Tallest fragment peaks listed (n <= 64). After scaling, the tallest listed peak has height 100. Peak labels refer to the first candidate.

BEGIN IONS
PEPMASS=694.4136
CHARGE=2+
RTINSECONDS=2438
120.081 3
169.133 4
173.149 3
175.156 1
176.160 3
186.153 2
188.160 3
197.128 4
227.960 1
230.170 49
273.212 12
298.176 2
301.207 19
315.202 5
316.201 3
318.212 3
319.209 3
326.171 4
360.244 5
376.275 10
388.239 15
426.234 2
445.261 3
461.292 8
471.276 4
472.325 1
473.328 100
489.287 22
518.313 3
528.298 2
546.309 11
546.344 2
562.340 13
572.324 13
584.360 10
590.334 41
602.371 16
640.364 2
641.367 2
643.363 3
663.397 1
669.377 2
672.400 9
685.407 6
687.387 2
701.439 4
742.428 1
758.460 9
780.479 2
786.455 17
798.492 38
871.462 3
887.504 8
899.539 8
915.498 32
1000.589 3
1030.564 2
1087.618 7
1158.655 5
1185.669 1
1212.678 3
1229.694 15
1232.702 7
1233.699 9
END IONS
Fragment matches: 169.133 is internal PV-CO | 197.128 is internal PV | 230.170 is whole tag | 273.212 is a1 | 298.176 is internal TPV | 301.207 is b1 | 326.171 is internal PVE | 360.244 is a2 | 376.275 is y1 | 388.239 is b2 | 461.292 is a3 | 471.276 is b3-H2O | 473.328 is y2 | 489.287 is b3 | 562.340 is a4 | 572.324 is b4-H2O | 584.360 is y3-H2O | 590.334 is b4 | 602.371 is y3 | 669.377 is b5-H2O | 685.407 is parent-H2O++ | 687.387 is b5 | 701.439 is y4 | 758.460 is a6 | 780.479 is y5-H2O | 786.455 is b6 | 798.492 is y5 | 887.504 is a7 | 899.539 is y6 | 915.498 is b7 | 1000.589 is y7 | 1087.618 is y8
Assignment: [TMT6plex]-ASTTPVEPK[TMT6plex]
Match probability: 0.99
Monoisotopic mass: 1386.8124 Da
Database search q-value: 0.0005
Protein's organism: Drosophila melanogaster
Cleavage: one end was not made by the enzyme
Residues the ladder does not order: none

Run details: Derived from Drosophila melanogaster. Enzyme used for proteolysis: trypsin. Instrument and fragmentation method: Orbitrap Fusion, HCD.